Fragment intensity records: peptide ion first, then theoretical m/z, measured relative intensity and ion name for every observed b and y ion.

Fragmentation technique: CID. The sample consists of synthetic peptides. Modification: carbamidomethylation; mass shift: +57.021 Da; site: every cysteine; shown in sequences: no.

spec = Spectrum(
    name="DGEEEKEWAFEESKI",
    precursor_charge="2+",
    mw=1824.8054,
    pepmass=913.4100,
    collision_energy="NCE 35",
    mz=[347.229, 431.141, 476.271, 560.183, 605.314, 611.257, 633.822, 675.778, 688.278, 698.343, 752.383, 762.864, 783.815, 817.321, 823.420, 827.386, 847.863, 855.896, 1003.400, 1009.499, 1074.438, 1138.542, 1221.506, 1266.636, 1350.548, 1395.679, 1479.591, 1566.623],
    y=[50, 20, 50, 30, 70, 10, 10, 10, 30, 30, 130, 50, 30, 110, 140, 20, 120, 999, 130, 150, 140, 150, 140, 100, 110, 60, 150, 100],
    assignment=["y3", "b4", "y4", "b5", "y5", "b10^2+", "y10^2+", "b11^2+", "b6", "y11^2+", "y6", "y12^2+", "b13^2+", "b7", "y7", "y13^2+", "b14^2+", "y14^2+", "b8", "y8", "b9", "y9", "b10", "y10", "b11", "y11", "b12", "b13"]
)

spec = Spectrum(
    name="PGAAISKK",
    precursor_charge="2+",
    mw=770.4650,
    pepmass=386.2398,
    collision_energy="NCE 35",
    mz=[147.113, 155.081, 226.119, 273.684, 275.208, 297.156, 309.203, 313.187, 337.713, 362.240, 410.240, 475.324, 497.272, 546.361, 617.398, 625.367, 674.420],
    y=[290, 320, 350, 30, 60, 500, 90, 110, 100, 350, 340, 330, 220, 350, 470, 659, 999],
    assignment=["y1", "b2", "b3", "y5^2+", "y2", "b4", "y6^2+", "b7^2+", "y7^2+", "y3", "b5", "y4", "b6", "y5", "y6", "b7", "y7"]
)

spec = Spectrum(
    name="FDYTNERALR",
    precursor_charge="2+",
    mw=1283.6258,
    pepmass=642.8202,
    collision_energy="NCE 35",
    mz=[359.240, 511.773, 515.341, 1110.521],
    y=[20, 999, 30, 40],
    assignment=["y3", "y8^2+", "y4", "b9"]
)

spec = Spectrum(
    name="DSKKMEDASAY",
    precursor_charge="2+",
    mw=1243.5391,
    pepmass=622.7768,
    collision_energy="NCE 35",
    mz=[182.081, 203.066, 253.118, 295.652, 331.161, 340.150, 360.173, 411.187, 417.687, 453.205, 457.700, 459.256, 496.721, 521.747, 526.214, 532.240, 565.263, 590.297, 655.257, 719.339, 786.297, 834.366, 905.403, 914.392, 992.435, 1042.487, 1063.472],
    y=[60, 20, 130, 60, 40, 50, 20, 70, 50, 160, 60, 100, 220, 240, 70, 999, 689, 569, 30, 230, 80, 280, 260, 160, 230, 20, 100],
    assignment=["y1", "b2", "y2", "b5^2+", "b3", "y3", "b6^2+", "y4", "b7^2+", "b8^2+", "y8^2+", "b4", "b9^2+", "y9^2+", "y5", "b10^2+", "y10^2+", "b5", "y6", "b6", "y7", "b7", "b8", "y8", "b9", "y9", "b10"]
)

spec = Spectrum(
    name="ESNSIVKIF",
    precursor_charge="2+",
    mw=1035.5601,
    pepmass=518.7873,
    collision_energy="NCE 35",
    mz=[166.086, 217.082, 253.670, 279.170, 331.125, 353.729, 379.706, 407.265, 410.750, 418.157, 436.248, 454.266, 506.334, 531.241, 619.418, 630.309, 706.450, 758.404, 820.493, 871.488],
    y=[400, 30, 10, 250, 20, 50, 20, 769, 40, 70, 190, 40, 999, 90, 230, 140, 110, 140, 80, 529],
    assignment=["y1", "b2", "y4^2+", "y2", "b3", "y6^2+", "b7^2+", "y3", "y7^2+", "b4", "b8^2+", "y8^2+", "y4", "b5", "y5", "b6", "y6", "b7", "y7", "b8"]
)

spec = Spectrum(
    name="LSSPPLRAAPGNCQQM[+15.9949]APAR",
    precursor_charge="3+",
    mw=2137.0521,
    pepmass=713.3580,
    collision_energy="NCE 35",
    mz=[343.209, 414.246, 447.264, 489.218, 546.240, 561.281, 581.322, 623.277, 658.795, 661.338, 689.340, 694.314, 725.367, 772.364, 789.396, 817.398, 822.483, 828.906, 862.914, 877.433, 893.520, 898.433, 925.959, 969.475, 977.429, 982.477, 1012.991, 1148.494, 1161.637, 1245.546],
    y=[123, 92, 31, 77, 31, 92, 31, 999, 77, 77, 108, 46, 31, 31, 123, 77, 15, 31, 108, 184, 353, 184, 476, 430, 31, 46, 138, 15, 31, 46],
    assignment=["y3", "y4", "b9^2+", "y8^2+", "y9^2+", "y5", "b12^2+", "y11^2+", "y12^2+", "b13^2+", "y6", "y13^2+", "b14^2+", "y14^2+", "b15^2+", "y7", "b8", "y15^2+", "b16^2+", "y16^2+", "b9", "b17^2+", "y17^2+", "y18^2+", "y8", "b19^2+", "y19^2+", "y10", "b12", "y11"]
)

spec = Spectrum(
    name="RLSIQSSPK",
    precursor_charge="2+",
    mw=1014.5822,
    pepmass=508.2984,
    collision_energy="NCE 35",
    mz=[147.113, 209.618, 244.166, 270.192, 299.687, 331.198, 343.203, 357.224, 386.719, 418.230, 430.248, 435.246, 470.309, 546.288, 598.367, 659.372, 685.399, 746.404, 772.431, 859.488, 869.484],
    y=[30, 40, 500, 20, 20, 70, 20, 40, 10, 80, 10, 20, 200, 60, 280, 30, 120, 30, 999, 40, 60],
    assignment=["y1", "y4^2+", "y2", "b2", "b5^2+", "y3", "b6^2+", "b3", "b7^2+", "y4", "y8^2+", "b8^2+", "b4", "y5", "b5", "y6", "b6", "y7", "b7", "y8", "b8"]
)